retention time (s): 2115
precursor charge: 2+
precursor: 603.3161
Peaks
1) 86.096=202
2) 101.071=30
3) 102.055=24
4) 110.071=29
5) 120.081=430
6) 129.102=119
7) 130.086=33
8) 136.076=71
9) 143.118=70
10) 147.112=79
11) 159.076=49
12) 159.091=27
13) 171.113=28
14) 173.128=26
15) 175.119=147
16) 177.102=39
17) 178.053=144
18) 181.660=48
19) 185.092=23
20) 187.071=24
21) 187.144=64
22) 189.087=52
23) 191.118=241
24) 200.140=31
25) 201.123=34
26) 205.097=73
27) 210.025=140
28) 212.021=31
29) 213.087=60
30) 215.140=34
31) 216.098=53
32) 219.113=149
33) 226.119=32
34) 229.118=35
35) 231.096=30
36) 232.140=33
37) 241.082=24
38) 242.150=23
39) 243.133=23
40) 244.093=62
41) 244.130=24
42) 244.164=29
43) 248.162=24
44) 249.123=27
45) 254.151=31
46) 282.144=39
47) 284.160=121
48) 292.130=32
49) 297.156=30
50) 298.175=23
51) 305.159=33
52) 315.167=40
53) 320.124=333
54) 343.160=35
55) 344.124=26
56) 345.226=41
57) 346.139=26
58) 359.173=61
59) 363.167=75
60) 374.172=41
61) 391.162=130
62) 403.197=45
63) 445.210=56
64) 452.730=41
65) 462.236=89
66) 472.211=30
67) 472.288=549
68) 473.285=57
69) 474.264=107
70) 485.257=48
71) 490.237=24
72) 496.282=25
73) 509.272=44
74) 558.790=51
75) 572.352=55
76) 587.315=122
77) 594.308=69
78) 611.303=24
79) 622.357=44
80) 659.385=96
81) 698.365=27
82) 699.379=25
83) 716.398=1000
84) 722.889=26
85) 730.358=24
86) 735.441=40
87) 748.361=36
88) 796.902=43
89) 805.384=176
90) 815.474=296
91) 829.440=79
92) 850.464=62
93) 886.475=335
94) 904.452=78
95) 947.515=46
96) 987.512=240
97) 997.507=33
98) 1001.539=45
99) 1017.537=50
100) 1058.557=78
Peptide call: FGDAVGSVQLGR (firm)
Modified residues: none
Elemental formula: C52H84N16O17
Theoretical neutral mass: 1204.6200 Da
Precursor error: -2.0 ppm
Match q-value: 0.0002
Measured neutral mass: 1204.618 Da
Order taken from the database: none
Interpreted peaks: immonium L/I = 86.096; immonium Q = 101.071; immonium F = 120.081; y1 = 175.119; a2 = 177.102; b2 = 205.097; int VGS-H2O = 226.119; y2 = 232.140; int GDA = 244.093; int VGS = 244.130; a3 = 292.130; int SVQ-H2O = 297.156; int SVQ = 315.167; b3 = 320.124; int GDAV = 343.160; y3 = 345.226; a4 = 363.167; b4 = 391.162; a5 = 462.236; y4 = 473.285; b5 = 490.237; y5 = 572.352; precursor-H2O++ = 594.308; y6 = 659.385; y7-NH3 = 699.379; y7 = 716.398; y8 = 815.474; y10 = 1001.539; y11 = 1058.557
Likely co-fragmented peptide: EEPDIYQIAK [z=2] - y1 = 147.112; y5 = 622.357; y6 = 735.441; y7 = 850.464; y8 = 947.515

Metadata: The sample was obtained from Mus musculus. Sample conditions: material: keratinocytes; genotype: Cre-inducible TurboID-MAP3K1 transgenic. Proteins were cut into peptides with trypsin. Mass spectrometer Orbitrap Eclipse, fragmentation HCD.